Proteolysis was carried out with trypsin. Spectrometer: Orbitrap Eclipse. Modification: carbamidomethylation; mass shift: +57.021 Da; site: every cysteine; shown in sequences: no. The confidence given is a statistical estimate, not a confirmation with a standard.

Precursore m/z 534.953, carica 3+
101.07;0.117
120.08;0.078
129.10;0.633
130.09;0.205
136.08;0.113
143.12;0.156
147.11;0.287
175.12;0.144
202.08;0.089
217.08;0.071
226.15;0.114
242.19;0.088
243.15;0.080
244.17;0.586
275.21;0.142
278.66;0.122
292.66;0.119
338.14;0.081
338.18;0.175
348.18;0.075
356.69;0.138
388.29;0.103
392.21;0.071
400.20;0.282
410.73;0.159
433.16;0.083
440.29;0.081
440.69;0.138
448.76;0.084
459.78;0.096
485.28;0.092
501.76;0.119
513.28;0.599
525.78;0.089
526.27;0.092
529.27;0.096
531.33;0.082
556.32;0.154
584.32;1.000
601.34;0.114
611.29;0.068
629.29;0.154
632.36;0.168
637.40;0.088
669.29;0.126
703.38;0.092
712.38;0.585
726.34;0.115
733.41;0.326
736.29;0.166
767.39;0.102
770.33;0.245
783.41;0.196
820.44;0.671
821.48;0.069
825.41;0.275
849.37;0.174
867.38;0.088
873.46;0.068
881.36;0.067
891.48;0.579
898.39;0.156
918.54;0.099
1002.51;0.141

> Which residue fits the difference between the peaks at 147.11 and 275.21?
The two peaks differ by 128.10; this matches lysine (K), residue mass 128.09.

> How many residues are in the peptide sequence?
A total of 14 residues.

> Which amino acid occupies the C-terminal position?
K, lysine.

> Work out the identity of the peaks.
147.11 (y1), 275.21 (y2), 388.29 (y3), 632.36 (y5), 733.41 (y6), 820.44 (y7), 410.73 (y7^2), 891.48 (y8), 400.20 (b3), 513.28 (b4), 584.32 (b5), 292.66 (b5^2), 712.38 (b6), 356.69 (b6^2), 783.41 (b7), 392.21 (b7^2), 129.10 (y1-H2O), 130.09 (y1-NH3), 873.46 (y8-H2O), 1002.51 (y9-NH3), 501.76 (y9-NH3^2), 348.18 (b6-NH3^2), 485.28 (a4), 556.32 (a5), 529.27 (p-NH3^3), 217.08 (internal-TD), 242.19 (internal-LK), 433.16 (internal-STDE), 101.07 (immonium Q)

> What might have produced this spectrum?
* NRELAQASTDELKK 0.99

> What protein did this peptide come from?
Protoporphyrinogen oxidase (KIW84_035326, A0A9D4Y5T2, Pisum sativum), residues 398 to 411.